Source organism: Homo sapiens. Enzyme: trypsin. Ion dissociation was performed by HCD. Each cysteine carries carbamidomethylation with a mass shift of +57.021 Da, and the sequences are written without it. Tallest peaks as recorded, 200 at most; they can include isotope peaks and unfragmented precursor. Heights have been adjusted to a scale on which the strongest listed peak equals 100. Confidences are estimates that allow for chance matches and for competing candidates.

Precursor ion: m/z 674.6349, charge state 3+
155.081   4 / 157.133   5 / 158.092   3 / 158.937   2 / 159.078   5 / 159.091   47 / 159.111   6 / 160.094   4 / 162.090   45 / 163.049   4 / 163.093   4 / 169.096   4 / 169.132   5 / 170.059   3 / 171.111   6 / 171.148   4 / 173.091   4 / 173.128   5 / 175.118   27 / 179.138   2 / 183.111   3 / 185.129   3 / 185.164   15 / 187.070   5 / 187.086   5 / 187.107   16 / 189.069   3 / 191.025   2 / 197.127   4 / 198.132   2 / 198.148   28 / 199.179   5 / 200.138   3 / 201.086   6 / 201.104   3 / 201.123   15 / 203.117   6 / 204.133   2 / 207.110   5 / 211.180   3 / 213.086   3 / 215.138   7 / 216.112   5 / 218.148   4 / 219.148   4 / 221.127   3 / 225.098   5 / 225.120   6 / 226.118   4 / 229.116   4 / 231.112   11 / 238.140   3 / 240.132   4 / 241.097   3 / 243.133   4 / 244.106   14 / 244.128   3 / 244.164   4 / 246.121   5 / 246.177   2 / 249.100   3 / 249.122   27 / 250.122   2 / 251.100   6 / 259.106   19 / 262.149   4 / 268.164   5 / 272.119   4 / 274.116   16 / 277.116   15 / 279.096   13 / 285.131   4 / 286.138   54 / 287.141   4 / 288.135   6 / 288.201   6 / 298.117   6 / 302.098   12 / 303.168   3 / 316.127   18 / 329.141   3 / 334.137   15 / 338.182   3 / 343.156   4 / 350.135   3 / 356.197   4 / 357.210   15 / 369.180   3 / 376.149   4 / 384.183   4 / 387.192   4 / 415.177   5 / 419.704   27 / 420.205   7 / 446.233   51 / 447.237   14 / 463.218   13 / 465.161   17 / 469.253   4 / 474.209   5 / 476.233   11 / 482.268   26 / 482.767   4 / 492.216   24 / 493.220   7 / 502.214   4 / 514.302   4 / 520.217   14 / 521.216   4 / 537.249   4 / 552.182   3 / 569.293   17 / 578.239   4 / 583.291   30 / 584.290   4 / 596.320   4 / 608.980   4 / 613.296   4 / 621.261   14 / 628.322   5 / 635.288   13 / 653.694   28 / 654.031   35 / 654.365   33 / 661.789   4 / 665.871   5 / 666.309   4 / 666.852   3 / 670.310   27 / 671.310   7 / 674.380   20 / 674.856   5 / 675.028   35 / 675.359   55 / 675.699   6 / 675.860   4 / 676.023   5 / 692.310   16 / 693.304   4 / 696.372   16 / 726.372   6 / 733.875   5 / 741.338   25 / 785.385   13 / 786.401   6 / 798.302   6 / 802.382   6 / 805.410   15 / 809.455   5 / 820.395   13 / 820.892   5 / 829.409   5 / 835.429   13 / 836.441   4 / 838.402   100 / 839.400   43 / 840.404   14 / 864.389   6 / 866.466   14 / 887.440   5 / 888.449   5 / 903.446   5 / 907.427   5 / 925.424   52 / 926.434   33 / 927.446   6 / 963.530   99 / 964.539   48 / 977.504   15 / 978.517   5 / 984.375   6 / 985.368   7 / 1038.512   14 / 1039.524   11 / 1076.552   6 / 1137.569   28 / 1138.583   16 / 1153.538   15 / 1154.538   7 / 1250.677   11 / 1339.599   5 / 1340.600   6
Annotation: 159.091: imm W | 160.094: imm W iso1 | 162.090: a_1 | 163.093: a_1 iso1 | 200.138: y_2-H2O | 201.123: y_2-NH3 | 218.148: y_2 | 226.118: internal PAG | 249.122: a_2 | 250.122: a_2 iso1 | 259.106: b_2-H2O | 277.116: b_2 | 302.098: internal DAD | 316.127: b_3-H2O | 334.137: b_3 | 415.177: internal DADL | 419.704: y_8^2+ | 420.205: y_8^2+ iso1 | 463.218: y_9^2+ | 465.161: internal YDAD | 476.233: y_4 | 492.216: a_4 | 493.220: a_4 iso1 | 520.217: b_4 | 521.216: b_4 iso1 | 621.261: internal PAGHEE | 661.789: y_13-NH3^2+ | 670.310: y_6 | 671.310: y_6 iso1 | 798.302: b_6 | 820.395: y_8-H2O | 838.402: y_8 | 839.400: y_8 iso1 | 840.404: y_8 iso2 | 907.427: y_9-H2O | 925.424: y_9 | 926.434: y_9 iso1 | 1038.512: y_10 | 1039.524: y_10 iso1 | 1153.538: y_11 | 1154.538: y_11 iso1 | 1339.599: y_13 | 1340.600: y_13 iso1
Proposed peptide: (+42.01)-FSGWYDADLSPAGHEEAK (99%)
Modifications: acetylation on the N-terminus | Formula: C91H124N22O31 | Mass error: +1.3 ppm | Protein's organism: Homo sapiens | Measured neutral mass: 2020.883 Da